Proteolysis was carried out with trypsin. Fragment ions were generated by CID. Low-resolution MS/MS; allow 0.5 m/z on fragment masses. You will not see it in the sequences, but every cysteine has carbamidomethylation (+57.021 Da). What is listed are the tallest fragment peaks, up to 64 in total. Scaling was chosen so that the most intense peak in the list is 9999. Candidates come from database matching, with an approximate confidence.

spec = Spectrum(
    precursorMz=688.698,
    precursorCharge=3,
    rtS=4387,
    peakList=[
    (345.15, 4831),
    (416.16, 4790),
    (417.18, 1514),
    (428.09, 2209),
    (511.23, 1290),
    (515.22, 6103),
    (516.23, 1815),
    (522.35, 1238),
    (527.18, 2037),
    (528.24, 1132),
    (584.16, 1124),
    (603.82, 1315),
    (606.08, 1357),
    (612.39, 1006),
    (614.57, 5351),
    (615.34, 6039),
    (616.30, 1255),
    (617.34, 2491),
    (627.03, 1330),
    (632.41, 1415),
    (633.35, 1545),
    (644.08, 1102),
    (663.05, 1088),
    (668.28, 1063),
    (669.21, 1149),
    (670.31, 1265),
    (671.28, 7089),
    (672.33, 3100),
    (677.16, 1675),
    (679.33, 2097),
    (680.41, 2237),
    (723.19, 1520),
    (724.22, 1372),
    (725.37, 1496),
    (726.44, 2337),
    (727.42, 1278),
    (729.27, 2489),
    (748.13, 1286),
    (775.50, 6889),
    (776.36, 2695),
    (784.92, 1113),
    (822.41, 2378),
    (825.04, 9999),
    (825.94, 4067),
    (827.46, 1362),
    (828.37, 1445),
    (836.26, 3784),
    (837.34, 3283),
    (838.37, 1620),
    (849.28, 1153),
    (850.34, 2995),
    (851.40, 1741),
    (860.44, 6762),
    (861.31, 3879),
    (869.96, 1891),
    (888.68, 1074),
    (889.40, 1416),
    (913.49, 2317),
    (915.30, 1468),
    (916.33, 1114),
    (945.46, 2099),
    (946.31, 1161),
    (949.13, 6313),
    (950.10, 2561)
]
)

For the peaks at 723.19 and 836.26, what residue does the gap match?
Measured gap 113.07 versus residue mass 113.08: a match to leucine or isoleucine (L/I).

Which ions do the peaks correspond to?
345.15 is y3 | 416.16 is y4 | 417.18 is y4 13C | 511.23 is b9^2+ | 515.22 is y5 | 516.23 is y5 13C | 522.35 is y10^2+ | 603.82 is b11^2+ | 614.57 is y12^2+ or y6 | 668.28 is b12^2+ | 671.28 is y13^2+ | 723.19 is b6 | 729.27 is y7 | 775.50 is b14^2+ | 825.04 is b15^2+ | 836.26 is b7 | 860.44 is b16^2+ | 915.30 is y9 | 945.46 is b18^2+

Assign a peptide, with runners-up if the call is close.
  LYGEFLINAQGEDVVAGIR (prob. 0.99)